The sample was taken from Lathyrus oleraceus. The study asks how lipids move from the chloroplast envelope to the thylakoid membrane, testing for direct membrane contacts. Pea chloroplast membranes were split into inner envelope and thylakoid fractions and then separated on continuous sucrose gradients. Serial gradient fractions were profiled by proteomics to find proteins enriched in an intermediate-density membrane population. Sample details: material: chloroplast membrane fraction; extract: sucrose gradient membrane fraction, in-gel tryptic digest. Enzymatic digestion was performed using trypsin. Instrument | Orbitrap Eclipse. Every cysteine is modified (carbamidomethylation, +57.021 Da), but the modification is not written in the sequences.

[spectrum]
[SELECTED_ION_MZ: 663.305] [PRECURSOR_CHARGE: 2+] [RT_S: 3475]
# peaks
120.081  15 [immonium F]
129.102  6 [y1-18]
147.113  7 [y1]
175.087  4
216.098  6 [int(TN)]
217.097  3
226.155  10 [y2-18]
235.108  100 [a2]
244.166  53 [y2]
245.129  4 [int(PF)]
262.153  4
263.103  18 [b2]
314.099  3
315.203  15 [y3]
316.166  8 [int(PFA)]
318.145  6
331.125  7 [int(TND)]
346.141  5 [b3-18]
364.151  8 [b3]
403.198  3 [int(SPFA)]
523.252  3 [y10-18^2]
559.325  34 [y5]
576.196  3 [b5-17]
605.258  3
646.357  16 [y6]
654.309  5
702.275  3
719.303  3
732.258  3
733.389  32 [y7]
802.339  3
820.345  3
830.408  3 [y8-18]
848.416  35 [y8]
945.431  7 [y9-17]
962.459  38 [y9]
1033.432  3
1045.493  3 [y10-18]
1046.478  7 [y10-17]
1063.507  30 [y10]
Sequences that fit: {"DFTNDSSPFAPK": "very high, 99%"}
Share of listed intensity explained: 92% | Backbone bonds with an ion: 9 of 11 | From protein: K(+) efflux antiporter 2 (KIW84_033671, A0A9D4XWH9) | Location: 463-474 | Protein's organism: Pisum sativum | Observed mass: 1324.595 Da | Order taken from the database: D1-F2, P8-F9